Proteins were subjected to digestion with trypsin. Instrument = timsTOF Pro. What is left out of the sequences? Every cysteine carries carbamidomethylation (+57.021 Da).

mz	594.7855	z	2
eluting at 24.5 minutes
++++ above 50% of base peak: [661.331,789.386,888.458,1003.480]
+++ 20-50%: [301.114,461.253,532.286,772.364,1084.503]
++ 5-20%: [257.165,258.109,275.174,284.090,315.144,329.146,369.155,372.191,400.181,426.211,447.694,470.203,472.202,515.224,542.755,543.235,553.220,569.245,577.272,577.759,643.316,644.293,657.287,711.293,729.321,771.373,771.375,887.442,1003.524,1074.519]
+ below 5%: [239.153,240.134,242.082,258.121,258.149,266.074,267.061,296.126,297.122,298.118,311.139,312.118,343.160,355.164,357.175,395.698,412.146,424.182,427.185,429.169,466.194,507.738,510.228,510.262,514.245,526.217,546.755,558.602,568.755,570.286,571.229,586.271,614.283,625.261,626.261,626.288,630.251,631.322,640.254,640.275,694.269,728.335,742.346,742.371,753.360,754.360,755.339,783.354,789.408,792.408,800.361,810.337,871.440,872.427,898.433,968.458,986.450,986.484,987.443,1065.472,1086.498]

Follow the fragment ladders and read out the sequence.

The precursor, m/z 594.7855 with charge state 2+, has neutral mass 1187.556 Da.

Stepping through the y ions from the C-terminus, beginning from water plus a proton (19.018):
y2 275.174: +256.156 = a gap that could be K + Q
y3 461.253: +186.079 = W
y4 532.286: +71.033 = A
y5 661.331: +129.045 = E
y6 789.386: +128.055 = Q
y7 888.458: +99.072 = V
y8 1003.480: +115.022 = D
y9 1074.519: +71.039 = A
Spacing between the final y ion and MH+: 114.04 = N

With a proton (1.007) as the starting point, the b ladder from the N-terminus reads:
b ion 301.114: +300.107 = a gap that could be H + Y, or N + W
b ion 400.181: +99.067 = V
b ion 657.287: +257.106 = a gap that could be A + W, or E + Q
b ion 728.335: +71.048 = A
Step from the final b ion to the whole peptide (MH+ - H2O): 442.22 = a gap of unknown composition

The steps fix NADVQEAW[256.156 Da], where a mass stands for residues that they leave open.

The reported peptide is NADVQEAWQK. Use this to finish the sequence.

QK weighs 256.154, for the gap of 256.156.
The peptide's calculated mass is 1187.557 Da.

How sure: confident
Ion assignments: 275.174: y2; 461.253: y3; 532.286: y4; 661.331: y5; 789.386: y6; 888.458: y7; 1003.480: y8; 1074.519: y9; 301.114: b3; 400.181: b4; 657.287: b6; 728.335: b7; 258.149: y2-NH3; 643.316: y5-H2O; 644.293: y5-NH3; 771.375: y6-H2O; 772.364: y6-NH3; 871.440: y7-NH3; 986.450: y8-NH3; 284.090: b3-NH3; 510.228: b5-H2O; 640.254: b6-NH3; 711.293: b7-NH3; 372.191: a4; 586.271: prec-NH3++; 258.109: internal-QE; 315.144: internal-WQ; 329.146: internal-QEA; 343.160: internal-DVQ; 357.175: internal-VQE; 472.202: internal-DVQE; 515.224: internal-QEAW